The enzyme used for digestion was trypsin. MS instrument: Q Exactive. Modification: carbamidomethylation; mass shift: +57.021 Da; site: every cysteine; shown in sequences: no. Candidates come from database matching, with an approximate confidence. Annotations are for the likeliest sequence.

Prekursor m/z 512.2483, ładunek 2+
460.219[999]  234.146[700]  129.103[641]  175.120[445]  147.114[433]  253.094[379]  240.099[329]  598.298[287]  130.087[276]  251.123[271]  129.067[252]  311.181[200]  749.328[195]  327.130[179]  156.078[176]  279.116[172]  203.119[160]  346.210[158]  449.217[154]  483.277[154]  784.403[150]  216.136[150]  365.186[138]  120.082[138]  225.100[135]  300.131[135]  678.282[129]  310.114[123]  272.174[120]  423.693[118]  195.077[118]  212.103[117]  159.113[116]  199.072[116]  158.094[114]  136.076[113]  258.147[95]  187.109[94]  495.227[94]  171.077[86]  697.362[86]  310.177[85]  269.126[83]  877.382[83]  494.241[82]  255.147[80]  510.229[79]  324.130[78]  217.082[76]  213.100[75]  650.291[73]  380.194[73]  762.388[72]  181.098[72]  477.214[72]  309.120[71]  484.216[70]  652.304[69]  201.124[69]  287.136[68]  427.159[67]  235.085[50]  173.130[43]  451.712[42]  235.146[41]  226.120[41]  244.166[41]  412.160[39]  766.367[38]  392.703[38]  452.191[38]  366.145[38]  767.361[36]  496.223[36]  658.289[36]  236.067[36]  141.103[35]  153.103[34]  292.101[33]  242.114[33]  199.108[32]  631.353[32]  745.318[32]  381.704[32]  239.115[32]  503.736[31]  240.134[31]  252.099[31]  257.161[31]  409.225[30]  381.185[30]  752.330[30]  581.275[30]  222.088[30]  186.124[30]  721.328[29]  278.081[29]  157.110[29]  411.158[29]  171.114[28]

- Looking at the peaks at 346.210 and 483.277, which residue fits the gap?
  Observed difference: 137.067. Matching residue: histidine (H). Residue mass: 137.059.

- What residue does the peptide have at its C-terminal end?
  K, that is, lysine.

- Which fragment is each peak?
  147.114	y1 +K
346.210	y3 +AQ
483.277	y4 +H
598.298	y5 +D
697.362	y6 +V
784.403	y7 +S
392.703	y7++
240.099	b2 +(pyro)-QQ
327.130	b3 +S
678.282	b6 +VDH
749.328	b7 +A
877.382	b8 +Q
129.103	y1-H2O
130.087	y1-NH3
257.161	y2-H2O
258.147	y2-NH3
581.275	y5-NH3
767.361	y7-NH3
222.088	b2-H2O
309.120	b3-H2O
212.103	a2
650.291	a6
721.328	a7
503.736	p-NH3++
324.130	DHA internal
452.191	DHAQ internal

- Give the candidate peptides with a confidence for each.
  (pyro)-QQSVDHAQK
How sure: 0.99

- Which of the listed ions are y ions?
  y1, y3, y4, y5, y6 and y7.

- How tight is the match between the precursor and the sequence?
  The computed m/z is 512.2463; the error is therefore +3.8 ppm.